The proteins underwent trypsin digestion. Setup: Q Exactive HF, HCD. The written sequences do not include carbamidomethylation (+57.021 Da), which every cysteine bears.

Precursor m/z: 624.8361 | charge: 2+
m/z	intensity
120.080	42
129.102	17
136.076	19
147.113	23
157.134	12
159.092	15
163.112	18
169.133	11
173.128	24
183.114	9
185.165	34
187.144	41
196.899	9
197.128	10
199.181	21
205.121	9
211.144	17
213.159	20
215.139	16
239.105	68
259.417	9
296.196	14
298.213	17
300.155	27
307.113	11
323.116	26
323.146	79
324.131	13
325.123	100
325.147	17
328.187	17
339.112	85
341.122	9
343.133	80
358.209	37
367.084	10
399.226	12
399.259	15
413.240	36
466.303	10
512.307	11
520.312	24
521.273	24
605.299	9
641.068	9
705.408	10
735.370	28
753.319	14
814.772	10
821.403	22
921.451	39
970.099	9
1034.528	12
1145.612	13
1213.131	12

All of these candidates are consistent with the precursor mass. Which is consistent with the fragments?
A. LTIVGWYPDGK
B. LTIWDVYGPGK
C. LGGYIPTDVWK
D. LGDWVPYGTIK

Answer: B, LTIWDVYGPGK. The b and y ion matches total 4 for A, 7 for B, 1 for C and 1 for D.

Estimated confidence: 0.99
Labelled peaks: a2 187.144, y8 921.451, y4 358.209, y7 735.370, y5 521.273, y1 147.113, immonium Y 136.076, y1-H2O 129.102, b2 215.139, immonium W 159.092, y9 1034.528, b2-H2O 197.128